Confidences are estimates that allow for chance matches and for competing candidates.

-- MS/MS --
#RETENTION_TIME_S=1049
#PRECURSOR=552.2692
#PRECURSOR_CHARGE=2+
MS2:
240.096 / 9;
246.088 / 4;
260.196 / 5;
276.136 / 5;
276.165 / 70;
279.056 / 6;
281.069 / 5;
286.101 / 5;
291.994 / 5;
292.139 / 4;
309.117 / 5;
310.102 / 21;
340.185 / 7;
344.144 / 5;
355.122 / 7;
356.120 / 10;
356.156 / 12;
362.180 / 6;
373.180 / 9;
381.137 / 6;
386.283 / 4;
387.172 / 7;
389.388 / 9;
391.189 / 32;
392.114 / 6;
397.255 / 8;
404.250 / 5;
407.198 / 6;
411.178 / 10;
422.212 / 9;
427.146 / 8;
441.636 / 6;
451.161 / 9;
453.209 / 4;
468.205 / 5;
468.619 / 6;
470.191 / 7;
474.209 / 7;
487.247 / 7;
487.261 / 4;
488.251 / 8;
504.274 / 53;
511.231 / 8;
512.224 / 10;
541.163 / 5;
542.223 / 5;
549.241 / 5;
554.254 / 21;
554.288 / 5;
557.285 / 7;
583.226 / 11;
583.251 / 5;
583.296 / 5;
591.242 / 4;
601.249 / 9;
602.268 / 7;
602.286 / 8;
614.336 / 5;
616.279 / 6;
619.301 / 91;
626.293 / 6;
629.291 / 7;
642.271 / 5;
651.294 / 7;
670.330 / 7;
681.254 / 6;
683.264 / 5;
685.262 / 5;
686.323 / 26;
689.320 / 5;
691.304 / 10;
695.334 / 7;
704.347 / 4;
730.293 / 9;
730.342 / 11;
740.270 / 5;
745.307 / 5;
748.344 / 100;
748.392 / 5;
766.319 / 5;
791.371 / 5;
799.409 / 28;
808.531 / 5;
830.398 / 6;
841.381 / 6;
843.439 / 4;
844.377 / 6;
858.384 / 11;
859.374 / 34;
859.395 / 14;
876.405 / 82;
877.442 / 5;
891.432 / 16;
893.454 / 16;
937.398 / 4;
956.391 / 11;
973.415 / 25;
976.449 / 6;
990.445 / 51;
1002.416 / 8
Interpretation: INQEDLDTR
Chance of being right: 99%
Next best: none close
Formula: C44H74N14O19; Precursor mass error: -1.5 ppm; Share of listed intensity explained: 50%; Backbone bonds with an ion: 7 of 8
Peak identities: y2 (276.165), internal-DLD (344.144), y3-H2O (373.180), y3 (391.189), b4-NH3 (468.205), y4-NH3 (487.247), y4 (504.274), b5-NH3 (583.226), y5-NH3 (602.268), y5 (619.301), b6-H2O (695.334), y6-H2O (730.342), y6 (748.344), y7-H2O (858.384), y7-NH3 (859.374), y7 (876.405), y8-NH3 (973.415), y8 (990.445)

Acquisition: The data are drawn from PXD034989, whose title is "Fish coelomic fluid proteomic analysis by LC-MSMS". The sample was digested using trypsin. Instrument of acquisition: timsTOF Pro.